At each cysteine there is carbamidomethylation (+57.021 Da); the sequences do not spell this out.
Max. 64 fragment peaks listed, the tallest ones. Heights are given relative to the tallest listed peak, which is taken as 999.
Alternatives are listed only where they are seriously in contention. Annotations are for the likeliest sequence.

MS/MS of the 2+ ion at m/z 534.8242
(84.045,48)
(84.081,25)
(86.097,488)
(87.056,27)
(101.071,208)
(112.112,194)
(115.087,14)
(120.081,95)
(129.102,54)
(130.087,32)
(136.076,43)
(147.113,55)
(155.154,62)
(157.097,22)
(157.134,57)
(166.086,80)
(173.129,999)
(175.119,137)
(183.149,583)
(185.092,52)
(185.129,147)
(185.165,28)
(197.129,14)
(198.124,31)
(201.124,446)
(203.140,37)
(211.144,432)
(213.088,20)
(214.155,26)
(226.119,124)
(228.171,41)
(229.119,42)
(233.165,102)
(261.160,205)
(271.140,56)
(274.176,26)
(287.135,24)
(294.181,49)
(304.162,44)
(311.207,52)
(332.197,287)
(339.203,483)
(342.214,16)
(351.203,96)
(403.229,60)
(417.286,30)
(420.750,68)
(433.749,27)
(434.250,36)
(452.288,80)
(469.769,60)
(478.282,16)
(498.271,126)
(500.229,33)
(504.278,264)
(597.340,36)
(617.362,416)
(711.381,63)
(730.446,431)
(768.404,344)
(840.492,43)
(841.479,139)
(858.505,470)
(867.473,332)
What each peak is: y1 = 175.119, y2 = 304.162, y3 = 403.229, y4 = 504.278, y5 = 617.362, y6 = 730.446, y7 = 858.505, b2 = 211.144, b3 = 339.203, b4 = 452.288, y2-NH3 = 287.135, y7-H2O = 840.492, y7-NH3 = 841.479, y7-H2O(2+) = 420.750, a1 = 112.112, a2 = 183.149, a3 = 311.207, TV-CO internal = 173.129, TV internal = 201.124, VE internal = 229.119, Imm-E-H2O = 84.045, Imm-L/I = 86.097, Imm-Q = 101.071
Call: (+26.02)-LAQLLTVER, probability 75%
Neutral mass: 1067.634 Da

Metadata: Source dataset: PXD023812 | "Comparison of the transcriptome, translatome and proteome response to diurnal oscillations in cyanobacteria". The analysed material came from Synechocystis sp. PCC 6803 substr. GT-I. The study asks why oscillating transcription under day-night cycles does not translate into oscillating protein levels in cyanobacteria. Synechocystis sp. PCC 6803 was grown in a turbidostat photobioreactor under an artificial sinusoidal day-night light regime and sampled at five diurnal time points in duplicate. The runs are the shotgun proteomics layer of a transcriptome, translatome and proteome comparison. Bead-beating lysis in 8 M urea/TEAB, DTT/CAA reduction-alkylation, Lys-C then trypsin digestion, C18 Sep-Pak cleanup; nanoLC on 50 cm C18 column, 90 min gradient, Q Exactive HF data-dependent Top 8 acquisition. Recorded for this sample: strain: PCC 6803 substrain GT-I; material: cells; medium: BG-11; setting: turbidostat photobioreactor, artificial day-night light regime, 7% CO2. Cleaved with trypsin. MS instrument: Q Exactive HF | fragmentation: HCD.